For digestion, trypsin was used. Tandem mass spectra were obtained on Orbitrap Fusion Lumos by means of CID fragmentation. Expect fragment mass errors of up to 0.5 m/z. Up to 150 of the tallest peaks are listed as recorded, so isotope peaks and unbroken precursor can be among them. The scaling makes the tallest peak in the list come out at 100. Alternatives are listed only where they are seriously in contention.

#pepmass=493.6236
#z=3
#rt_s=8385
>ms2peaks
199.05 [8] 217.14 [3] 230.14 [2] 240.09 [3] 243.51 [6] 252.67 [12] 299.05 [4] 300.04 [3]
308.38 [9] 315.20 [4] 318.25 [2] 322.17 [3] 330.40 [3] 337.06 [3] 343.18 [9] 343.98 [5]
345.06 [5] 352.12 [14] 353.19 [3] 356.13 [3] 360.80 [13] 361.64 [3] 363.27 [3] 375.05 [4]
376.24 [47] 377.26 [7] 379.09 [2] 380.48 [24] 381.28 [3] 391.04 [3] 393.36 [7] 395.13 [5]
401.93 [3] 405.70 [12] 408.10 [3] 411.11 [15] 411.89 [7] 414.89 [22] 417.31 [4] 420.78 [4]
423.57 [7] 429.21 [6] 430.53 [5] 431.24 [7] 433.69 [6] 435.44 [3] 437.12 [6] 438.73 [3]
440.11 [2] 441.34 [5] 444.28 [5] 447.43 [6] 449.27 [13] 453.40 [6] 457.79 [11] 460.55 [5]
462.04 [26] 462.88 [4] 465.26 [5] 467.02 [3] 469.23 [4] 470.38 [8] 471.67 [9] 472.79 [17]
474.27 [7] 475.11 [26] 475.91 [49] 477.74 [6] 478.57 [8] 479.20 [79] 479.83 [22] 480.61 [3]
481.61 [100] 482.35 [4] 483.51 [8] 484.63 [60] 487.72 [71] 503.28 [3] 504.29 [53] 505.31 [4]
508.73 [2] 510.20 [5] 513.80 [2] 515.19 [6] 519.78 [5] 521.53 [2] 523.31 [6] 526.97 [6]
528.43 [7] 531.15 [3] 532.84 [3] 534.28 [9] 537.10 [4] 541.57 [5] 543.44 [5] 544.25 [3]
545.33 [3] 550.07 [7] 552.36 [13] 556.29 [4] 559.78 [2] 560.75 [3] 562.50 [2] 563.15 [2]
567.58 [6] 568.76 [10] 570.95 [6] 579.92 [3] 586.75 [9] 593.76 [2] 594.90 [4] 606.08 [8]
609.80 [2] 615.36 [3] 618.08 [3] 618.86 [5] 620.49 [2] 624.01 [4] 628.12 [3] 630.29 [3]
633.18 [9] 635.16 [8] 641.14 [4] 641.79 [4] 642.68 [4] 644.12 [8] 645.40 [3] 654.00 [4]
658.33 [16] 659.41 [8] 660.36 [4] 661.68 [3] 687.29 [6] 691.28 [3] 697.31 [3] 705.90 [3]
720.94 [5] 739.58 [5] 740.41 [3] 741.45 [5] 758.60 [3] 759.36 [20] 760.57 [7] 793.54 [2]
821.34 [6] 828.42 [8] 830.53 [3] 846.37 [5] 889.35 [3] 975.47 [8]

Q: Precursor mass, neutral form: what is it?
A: The m/z less the proton mass (1.00728), all multiplied by 3, is 1477.849 Da.

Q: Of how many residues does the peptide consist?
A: 9 residues in total.

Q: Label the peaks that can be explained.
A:
252.67 y2^2+
360.80 y4^2+
376.24 y1
380.48 b5^2+
411.11 y5^2+
414.89 b6-H2O^2+
474.27 b2
479.20 b7-H2O^2+
487.72 parent-H2O^3+
504.29 y2
505.31 y2 13C
545.33 b3
633.18 y3
658.33 b4
659.41 b4 13C
759.36 b5
828.42 b6-H2O
975.47 b7

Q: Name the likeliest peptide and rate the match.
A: (+229.16)-FPALTSEQK(+229.16) [very high, 99%]